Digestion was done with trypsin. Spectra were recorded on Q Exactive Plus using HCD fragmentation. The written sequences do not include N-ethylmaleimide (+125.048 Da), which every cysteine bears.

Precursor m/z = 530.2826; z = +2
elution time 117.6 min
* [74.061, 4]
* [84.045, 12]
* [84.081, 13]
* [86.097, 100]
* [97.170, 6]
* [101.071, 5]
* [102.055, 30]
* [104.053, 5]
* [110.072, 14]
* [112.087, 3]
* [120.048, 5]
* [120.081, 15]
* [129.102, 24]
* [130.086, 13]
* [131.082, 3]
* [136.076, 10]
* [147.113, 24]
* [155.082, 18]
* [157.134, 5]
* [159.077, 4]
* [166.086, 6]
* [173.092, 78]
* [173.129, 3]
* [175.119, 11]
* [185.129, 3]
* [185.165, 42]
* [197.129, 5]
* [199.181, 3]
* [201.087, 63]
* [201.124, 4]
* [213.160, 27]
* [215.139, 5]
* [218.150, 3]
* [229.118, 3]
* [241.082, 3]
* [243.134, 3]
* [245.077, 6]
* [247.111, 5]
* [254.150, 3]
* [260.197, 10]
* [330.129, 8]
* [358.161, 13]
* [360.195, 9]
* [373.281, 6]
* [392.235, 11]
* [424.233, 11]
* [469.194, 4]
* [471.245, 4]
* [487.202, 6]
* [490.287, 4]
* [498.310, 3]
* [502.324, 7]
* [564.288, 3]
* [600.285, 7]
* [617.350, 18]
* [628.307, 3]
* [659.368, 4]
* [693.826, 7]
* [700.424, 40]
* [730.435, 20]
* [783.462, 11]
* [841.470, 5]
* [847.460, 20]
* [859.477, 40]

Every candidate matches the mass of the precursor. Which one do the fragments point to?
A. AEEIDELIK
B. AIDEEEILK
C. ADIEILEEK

Candidate A. The b and y ions that match come to 9 for A, 5 for B and 1 for C.

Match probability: 0.99
Peak annotations: 84.045 -> imm(E-H2O), 84.081 -> imm(K-NH3), 86.097 -> imm(L/I), 102.055 -> imm(E), 129.102 -> y1-H2O+, 130.086 -> y1-NH3+, 147.113 -> y1+, 173.092 -> a2+, 201.087 -> b2+, 201.124 -> int. ID-CO, 215.139 -> int. EI-CO, 229.118 -> int. ID, 243.134 -> int. EI, 245.077 -> int. DE, 260.197 -> y2+, 330.129 -> b3+, 358.161 -> int. EID, 373.281 -> y3+, 471.245 -> int. IDEL, 487.202 -> int. EEID, 502.324 -> y4+, 617.350 -> y5+, 730.435 -> y6+, 841.470 -> y7-H2O+, 859.477 -> y7+
Likely also present: LVM[+15.9949]PLETLK [z=2] - 213.160 -> b2+, 360.195 -> b3+, 490.287 -> y4+, 700.424 -> y6+, 847.460 -> y7+